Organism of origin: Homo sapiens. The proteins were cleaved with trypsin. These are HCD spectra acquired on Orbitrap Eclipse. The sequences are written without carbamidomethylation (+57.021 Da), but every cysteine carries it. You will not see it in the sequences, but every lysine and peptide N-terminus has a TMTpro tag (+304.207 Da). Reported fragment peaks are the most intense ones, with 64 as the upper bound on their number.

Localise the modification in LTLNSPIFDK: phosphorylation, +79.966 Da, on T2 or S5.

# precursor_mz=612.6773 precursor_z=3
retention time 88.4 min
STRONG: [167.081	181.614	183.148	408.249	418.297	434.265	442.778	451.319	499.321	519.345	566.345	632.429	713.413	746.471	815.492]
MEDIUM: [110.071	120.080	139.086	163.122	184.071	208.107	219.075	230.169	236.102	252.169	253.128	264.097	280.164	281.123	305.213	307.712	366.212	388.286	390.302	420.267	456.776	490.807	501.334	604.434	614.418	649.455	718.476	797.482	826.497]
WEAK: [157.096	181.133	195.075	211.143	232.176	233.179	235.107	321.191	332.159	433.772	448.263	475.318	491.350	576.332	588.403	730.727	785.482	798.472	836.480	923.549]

The modification is located at S5, i.e. LTLNS[Phospho]PIFDK. The modification must be on S5, not on T2, to fit b2 at 519.345, b3 at 632.429 and b4 at 746.471.

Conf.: secure, 99%
Ions assigned: 451.319 is y1 | 566.345 is y2 | 713.413 is y3 | 826.497 is y4 | 923.549 is y5 | 418.297 is b1 | 519.345 is b2 | 632.429 is b3 | 746.471 is b4 | 501.334 is b2-18 | 614.418 is b3-18 | 815.492 is b5-98 | 390.302 is a1 | 491.350 is a2 | 604.434 is a3 | 718.476 is a4 | 183.148 is internal PI-28 | 211.143 is internal PI | 120.080 is imm(F) | 305.213 is intact tag